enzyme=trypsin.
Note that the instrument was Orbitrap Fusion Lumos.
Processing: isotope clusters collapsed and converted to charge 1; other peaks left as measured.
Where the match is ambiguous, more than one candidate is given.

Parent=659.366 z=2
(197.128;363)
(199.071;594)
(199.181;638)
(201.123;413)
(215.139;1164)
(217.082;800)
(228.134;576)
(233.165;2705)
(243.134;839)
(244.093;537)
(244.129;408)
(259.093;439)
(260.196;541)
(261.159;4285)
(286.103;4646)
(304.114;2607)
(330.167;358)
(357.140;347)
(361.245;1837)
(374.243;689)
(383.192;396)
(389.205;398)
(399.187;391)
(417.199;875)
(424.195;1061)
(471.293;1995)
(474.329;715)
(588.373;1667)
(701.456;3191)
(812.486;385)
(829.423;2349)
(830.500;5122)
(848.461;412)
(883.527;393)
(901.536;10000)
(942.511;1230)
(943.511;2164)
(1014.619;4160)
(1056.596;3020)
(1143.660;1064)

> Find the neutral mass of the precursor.
M = (m/z − 1.00728) × 2 = 1316.717 Da.

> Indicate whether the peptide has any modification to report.
The answer is no.

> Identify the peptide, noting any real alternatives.
* SSELAELNITLK (high)

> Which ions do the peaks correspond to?
197.128 (internal IT-H2O) | 199.071 (internal SE-H2O) | 215.139 (internal IT) | 217.082 (internal SE) | 228.134 (internal LN) | 243.134 (internal EL) | 260.196 (y2) | 286.103 (b3-H2O) | 304.114 (b3) | 330.167 (internal SEL) | 361.245 (y3) | 389.205 (a4) | 399.187 (b4-H2O) | 417.199 (b4) | 474.329 (y4) | 588.373 (y5) | 701.456 (y6) | 812.486 (y7-H2O) | 830.500 (y7) | 883.527 (y8-H2O) | 901.536 (y8) | 1014.619 (y9) | 1143.660 (y10)

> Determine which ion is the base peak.
The ion observed at m/z 901.536 is y8. It represents the last 8 residues (AELNITLK), charge 1+.

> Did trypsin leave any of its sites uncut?
The peptide contains none.